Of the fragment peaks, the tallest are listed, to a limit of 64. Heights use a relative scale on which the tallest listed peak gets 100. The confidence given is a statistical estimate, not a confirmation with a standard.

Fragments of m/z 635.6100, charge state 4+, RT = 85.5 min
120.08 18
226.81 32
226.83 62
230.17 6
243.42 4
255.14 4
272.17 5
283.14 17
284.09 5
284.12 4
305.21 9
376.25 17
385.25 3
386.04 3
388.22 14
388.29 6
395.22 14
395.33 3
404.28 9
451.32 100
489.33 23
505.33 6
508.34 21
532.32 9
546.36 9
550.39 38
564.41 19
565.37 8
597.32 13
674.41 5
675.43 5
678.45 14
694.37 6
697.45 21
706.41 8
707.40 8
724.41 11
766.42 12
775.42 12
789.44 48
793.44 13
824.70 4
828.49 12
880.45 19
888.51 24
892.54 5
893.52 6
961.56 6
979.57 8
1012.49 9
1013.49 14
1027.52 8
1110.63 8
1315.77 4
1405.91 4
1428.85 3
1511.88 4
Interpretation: (tmtpro)-ALGQDVLTNVNPGQMFVK(tmtpro)
Conf.: 0.99
Elemental formula: C101[13C]14H189N25[15N]4O32S; Calculated mass: 2538.4125 Da; Error: -0.6 ppm; Bond coverage: 11 of 17; Protein's organism: Bdellovibrio bacteriovorus; Observed mass: 2538.411 Da; Stretches of unproven order: L7-N11, P12-Q14
What each peak is: {"120.08": "F immonium", "283.14": "int PGQ", "305.21": "intact tag", "376.25": "b1", "451.32": "y1", "489.33": "b2", "546.36": "b3", "550.39": "y2", "674.41": "b4", "697.45": "y3", "789.44": "b5", "828.49": "y4", "888.51": "b6", "1110.63": "y7"}

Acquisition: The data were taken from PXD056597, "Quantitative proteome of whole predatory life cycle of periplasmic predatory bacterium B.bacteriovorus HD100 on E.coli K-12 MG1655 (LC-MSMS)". In terms of species, the sample is from Bdellovibrio bacteriovorus HD100. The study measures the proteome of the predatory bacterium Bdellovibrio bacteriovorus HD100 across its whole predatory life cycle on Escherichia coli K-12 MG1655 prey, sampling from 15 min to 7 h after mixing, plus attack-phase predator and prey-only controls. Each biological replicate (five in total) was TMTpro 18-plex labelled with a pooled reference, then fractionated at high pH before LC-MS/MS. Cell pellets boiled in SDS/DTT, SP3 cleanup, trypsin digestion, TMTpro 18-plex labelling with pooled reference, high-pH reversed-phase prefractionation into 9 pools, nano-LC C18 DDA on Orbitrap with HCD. Digested with trypsin. Tandem mass spectra were obtained on Orbitrap Fusion Lumos.